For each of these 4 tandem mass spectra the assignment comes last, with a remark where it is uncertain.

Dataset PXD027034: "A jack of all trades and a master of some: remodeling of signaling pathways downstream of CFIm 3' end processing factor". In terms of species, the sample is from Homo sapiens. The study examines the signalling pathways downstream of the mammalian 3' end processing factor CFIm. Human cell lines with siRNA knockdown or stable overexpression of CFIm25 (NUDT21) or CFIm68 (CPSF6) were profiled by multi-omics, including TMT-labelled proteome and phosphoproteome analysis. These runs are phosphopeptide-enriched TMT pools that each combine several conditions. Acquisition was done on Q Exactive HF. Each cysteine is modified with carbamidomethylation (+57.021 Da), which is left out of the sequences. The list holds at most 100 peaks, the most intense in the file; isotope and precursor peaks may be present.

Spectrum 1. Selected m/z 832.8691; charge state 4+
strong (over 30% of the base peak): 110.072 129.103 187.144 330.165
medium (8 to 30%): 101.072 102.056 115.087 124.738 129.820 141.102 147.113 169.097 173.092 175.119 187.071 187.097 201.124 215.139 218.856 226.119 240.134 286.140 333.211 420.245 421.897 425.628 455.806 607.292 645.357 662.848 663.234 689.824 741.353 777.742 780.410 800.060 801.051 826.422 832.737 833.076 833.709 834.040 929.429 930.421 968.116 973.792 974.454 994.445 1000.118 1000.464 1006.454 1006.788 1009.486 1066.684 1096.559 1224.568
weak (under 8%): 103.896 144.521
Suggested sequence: no reliable match

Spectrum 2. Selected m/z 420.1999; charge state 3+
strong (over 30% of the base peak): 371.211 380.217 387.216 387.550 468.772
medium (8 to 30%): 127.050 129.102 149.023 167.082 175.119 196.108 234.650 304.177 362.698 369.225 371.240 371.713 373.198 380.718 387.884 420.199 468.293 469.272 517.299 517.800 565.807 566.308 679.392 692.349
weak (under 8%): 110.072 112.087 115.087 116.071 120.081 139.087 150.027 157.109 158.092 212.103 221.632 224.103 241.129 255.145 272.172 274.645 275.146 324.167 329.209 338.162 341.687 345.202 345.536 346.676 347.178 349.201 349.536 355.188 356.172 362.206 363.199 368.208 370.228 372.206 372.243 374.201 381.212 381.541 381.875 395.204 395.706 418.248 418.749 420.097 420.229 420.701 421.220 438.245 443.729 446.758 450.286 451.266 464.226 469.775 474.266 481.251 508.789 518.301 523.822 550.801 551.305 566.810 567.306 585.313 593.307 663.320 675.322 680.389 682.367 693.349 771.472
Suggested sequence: not identified

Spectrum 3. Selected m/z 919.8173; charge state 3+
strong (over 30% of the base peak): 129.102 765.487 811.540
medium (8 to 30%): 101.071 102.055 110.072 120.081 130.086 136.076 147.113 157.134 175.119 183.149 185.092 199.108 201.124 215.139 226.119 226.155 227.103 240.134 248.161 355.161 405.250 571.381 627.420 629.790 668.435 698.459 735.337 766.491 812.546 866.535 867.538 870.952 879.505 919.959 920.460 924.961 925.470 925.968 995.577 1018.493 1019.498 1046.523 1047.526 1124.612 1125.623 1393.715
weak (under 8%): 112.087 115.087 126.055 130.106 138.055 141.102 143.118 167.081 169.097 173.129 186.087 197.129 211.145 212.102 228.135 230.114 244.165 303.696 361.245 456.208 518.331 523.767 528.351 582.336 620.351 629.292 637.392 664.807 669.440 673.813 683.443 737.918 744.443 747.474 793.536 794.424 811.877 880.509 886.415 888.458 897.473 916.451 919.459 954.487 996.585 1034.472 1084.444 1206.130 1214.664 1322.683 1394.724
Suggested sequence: KKASLVALPEQTAS[Phospho]EEETPPPLLTK
Match probability: 85%
Other candidates: KKASLVALPEQT[Phospho]ASEEETPPPLLTK (10%)
Theoretical neutral mass: 2756.4249 Da
Mass error: +1.9 ppm
Backbone bonds with an ion: 14 of 24
Protein match: Apoptotic chromatin condensation inducer in the nucleus (ACIN1, Q9UKV3)
Protein positions: 397-421
Fragment assignments (top candidate): 101.071 (Imm-Q) | 102.055 (Imm-E) | 129.102 (b2^2+) | 130.086 (y1-NH3) | 147.113 (y1) | 173.129 (internal SL-CO) | 183.149 (internal LP-CO) | 197.129 (internal LT-H2O) | 199.108 (internal TP) | 201.124 (internal SL) | 211.145 (internal LP) | 212.102 (internal QT-H2O) | 215.139 (internal LT) | 227.103 (internal PE) | 230.114 (internal QT) | 248.161 (y2) | 355.161 (internal PEQ) | 361.245 (y3) | 405.250 (internal PPPL) | 456.208 (internal PEQT) | 518.331 (internal PPPLL) | 528.351 (b5) | 571.381 (y5) | 627.420 (b6) | 668.435 (y6) | 669.440 (y6 M+1) | 698.459 (b7) | 747.474 (y7-H2O) | 765.487 (y7) | 766.491 (y7 M+1) | 793.536 (b8-H2O) | 811.540 (b8) | 812.546 (b8 M+1) | 866.535 (y8) | 867.538 (y8 M+1) | 897.473 (b17-H3PO4^2+) | 924.961 (y17-H3PO4^2+) | 925.470 (y17-H3PO4^2+ M+1) | 925.968 (y17-H3PO4^2+ M+2) | 995.577 (y9) | 996.585 (y9 M+1) | 1124.612 (y10) | 1125.623 (y10 M+1) | 1322.683 (y12-H3PO4) | 1393.715 (y13-H3PO4) | 1394.724 (y13-H3PO4 M+1)

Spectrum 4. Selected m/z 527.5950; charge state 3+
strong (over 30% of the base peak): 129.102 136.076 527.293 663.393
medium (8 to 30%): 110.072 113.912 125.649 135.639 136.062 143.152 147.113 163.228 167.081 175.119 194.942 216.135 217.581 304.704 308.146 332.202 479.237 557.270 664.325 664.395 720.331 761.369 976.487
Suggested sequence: unidentified